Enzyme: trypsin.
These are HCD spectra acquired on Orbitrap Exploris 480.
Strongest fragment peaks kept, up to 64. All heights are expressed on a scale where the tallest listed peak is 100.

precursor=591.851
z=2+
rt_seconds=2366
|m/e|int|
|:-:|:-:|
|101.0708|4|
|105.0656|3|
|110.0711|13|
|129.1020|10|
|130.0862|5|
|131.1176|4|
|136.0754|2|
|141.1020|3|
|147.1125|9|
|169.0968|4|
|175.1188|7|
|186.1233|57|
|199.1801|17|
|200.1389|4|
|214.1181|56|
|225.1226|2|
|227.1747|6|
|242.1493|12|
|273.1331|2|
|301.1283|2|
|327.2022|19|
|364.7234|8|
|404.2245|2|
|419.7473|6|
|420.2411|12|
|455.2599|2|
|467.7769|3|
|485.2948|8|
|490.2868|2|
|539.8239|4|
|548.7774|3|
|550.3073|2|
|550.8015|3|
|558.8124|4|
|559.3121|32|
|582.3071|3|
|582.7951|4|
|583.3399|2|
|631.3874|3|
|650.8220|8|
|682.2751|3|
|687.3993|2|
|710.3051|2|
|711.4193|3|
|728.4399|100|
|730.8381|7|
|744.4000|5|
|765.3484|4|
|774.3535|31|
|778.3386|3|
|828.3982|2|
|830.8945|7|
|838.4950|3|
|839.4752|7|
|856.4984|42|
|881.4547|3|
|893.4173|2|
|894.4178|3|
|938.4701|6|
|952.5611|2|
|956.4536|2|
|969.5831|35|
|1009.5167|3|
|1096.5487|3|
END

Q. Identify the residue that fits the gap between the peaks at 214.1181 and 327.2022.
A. Measured gap 113.0841 versus residue mass 113.0841: a match to leucine or isoleucine (L/I).

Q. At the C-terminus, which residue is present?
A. Arginine, R.

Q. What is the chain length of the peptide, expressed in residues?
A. Its length is 10 residues.

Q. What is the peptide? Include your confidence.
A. NVIQPTINKR
Chance of being right: 99%

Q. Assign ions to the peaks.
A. 175.1188 is y1, 631.3874 is y5, 728.4399 is y6, 364.7234 is y6²⁺, 856.4984 is y7, 969.5831 is y8, 485.2948 is y8²⁺, 214.1181 is b2, 327.2022 is b3, 455.2599 is b4, 711.4193 is y6-NH3, 838.4950 is y7-H2O, 839.4752 is y7-NH3, 419.7473 is y7-H2O²⁺, 420.2411 is y7-NH3²⁺, 952.5611 is y8-NH3, 186.1233 is a2, 583.3399 is parent-NH3²⁺, 242.1493 is int IQ, 101.0708 is immonium Q
Apparently also in the isolation window: ILSC(+57.02)GFSAGHGESRPAK, 3+, precursor 591.96. Ions: 147.1125 is y1, 227.1747 is b2, 744.4000 is y7, 881.4547 is y8, 893.4173 is b9, 1009.5167 is y10, 1096.5487 is y11